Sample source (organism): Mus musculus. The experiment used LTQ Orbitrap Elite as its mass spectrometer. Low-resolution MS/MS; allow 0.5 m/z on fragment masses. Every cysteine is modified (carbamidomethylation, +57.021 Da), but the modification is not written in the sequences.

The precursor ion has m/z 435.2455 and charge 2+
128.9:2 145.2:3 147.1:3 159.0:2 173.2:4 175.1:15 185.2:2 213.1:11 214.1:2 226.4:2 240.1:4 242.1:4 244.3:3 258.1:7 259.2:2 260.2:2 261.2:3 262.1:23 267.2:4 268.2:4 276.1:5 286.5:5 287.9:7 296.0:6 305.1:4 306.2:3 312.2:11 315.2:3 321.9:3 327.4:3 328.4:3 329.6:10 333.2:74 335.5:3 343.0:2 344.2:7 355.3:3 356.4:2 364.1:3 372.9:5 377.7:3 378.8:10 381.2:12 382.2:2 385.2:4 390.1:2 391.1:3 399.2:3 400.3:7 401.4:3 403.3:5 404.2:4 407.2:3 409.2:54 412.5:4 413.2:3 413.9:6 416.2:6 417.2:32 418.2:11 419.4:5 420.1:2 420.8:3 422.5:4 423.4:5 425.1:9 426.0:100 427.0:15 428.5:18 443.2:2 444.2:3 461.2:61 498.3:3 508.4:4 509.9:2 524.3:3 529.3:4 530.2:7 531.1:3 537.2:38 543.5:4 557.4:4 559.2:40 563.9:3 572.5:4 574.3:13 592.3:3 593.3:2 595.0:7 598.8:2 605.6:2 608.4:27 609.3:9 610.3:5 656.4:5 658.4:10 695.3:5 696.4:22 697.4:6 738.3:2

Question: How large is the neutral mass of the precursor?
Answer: The value is 868.476 Da, the product of (m/z − 1.00728) and 2.

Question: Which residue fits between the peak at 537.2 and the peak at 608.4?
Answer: The peaks are 71.2 apart, matching alanine (A) with residue mass 71.0.

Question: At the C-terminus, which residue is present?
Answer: Arginine, symbol R.

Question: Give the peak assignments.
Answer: y1 +R at 175.1; y2 +S at 262.1; y3 +A at 333.2; y4 +Q at 461.2; y5 +L at 574.3; b4 at 409.2; b5 +Q at 537.2; b6 +A at 608.4; b7 +S at 695.3; y4-H2O at 443.2; a4 at 381.2; precursor-H2O 2+ at 426.0; b6 isotope at 609.3

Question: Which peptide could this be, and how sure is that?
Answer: [-18.0106]-EALLQASR
Conf.: 0.99

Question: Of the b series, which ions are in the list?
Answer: b4, b5, b6 and b7.

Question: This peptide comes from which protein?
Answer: Moesin (Msn, P26041), residues 401 to 408.